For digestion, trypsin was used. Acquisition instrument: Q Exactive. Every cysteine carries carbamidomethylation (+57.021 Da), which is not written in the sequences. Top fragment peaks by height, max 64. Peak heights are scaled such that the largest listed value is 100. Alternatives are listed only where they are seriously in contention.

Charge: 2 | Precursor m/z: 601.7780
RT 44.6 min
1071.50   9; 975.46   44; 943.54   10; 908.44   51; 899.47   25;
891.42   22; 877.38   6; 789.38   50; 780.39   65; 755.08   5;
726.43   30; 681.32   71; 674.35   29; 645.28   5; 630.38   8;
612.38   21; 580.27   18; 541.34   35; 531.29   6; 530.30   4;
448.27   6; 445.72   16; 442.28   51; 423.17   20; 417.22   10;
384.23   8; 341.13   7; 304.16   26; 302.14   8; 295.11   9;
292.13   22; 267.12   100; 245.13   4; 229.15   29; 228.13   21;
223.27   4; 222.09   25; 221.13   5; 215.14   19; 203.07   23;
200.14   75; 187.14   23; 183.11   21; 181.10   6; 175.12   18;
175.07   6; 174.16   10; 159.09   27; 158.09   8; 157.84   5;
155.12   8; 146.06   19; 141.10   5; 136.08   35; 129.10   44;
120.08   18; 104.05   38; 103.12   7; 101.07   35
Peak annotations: 175.12 (y1 +R) | 304.16 (y2 +E) | 580.27 (y4 +FE) | 681.32 (y5 +T) | 780.39 (y6 +V) | 908.44 (y7 +Q) | 1071.50 (y8 +Y) | 295.11 (b2 +MY) | 423.17 (b3 +Q) | 158.09 (y1-NH3) | 891.42 (y7-NH3) | 445.72 (y7-H2O(2+)) | 267.12 (a2) | 101.07 (Q immonium) | 104.05 (M immonium) | 120.08 (F immonium) | 136.08 (Y immonium)
Proposed sequence: MYQVTFEER
Match probability: 99%
Modified residues: none | Formula: C53H79N13O17S | Monoisotopic mass: 1201.5438 Da | Error: -1.9 ppm | Explained intensity: 42% | Bond coverage: 7 of 8 | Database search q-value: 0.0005 | Residues the ladder does not order: F6-E7